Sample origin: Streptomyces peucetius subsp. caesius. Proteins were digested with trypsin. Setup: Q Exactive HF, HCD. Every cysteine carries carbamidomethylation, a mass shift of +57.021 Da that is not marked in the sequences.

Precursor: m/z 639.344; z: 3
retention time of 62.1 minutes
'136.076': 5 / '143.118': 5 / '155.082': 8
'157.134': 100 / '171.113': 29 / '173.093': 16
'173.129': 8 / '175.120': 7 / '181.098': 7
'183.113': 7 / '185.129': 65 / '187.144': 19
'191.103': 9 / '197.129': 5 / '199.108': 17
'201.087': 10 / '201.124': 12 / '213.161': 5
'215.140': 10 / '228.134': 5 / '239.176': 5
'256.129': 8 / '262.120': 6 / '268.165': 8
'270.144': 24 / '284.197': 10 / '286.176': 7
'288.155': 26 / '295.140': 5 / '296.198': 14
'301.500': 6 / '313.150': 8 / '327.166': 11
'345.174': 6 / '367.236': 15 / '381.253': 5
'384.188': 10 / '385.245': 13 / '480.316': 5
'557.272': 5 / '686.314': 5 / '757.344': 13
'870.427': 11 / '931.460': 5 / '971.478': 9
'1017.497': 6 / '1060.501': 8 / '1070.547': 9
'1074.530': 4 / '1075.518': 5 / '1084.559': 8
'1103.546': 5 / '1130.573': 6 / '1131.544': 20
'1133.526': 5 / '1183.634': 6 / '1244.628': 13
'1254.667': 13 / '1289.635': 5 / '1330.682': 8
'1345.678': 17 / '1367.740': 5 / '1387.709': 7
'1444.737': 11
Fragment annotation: 191.103 y2 +TA, 288.155 y3 +P, 345.174 y4 +G, 185.129 b2 +AI, 284.197 b3 +V, 385.245 b4 +T, 1254.667 b12, 1367.740 b13 +I, 173.093 y2-H2O, 270.144 y3-H2O, 327.166 y4-H2O, 384.188 y5-H2O, 367.236 b4-H2O, 480.316 b5-H2O, 157.134 a2, 155.082 internal GP, 171.113 internal PT-CO, 173.129 internal VT-CO, 181.098 internal PT-H2O, 183.113 internal VT-H2O, 187.144 internal TL-CO, 197.129 internal TL-H2O, 199.108 internal PT, 201.087 internal AE, 201.124 internal VT, 213.161 internal IV, 215.140 internal TL, 256.129 internal GPT, 262.120 internal FGG, 268.165 internal TLA-H2O, 286.176 internal TLA, 313.150 internal GGPT
Possible peptides: {"AIVTLAEGDRIDIFGGPTA": "fairly confident"}
Monoisotopic mass: 1915.0051 Da | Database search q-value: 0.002 | From protein: Large ribosomal subunit protein uL23 (rplW, A0ABY6IDU2) | Protein's organism: Streptomyces peucetius | Measured neutral mass: 1915.010 Da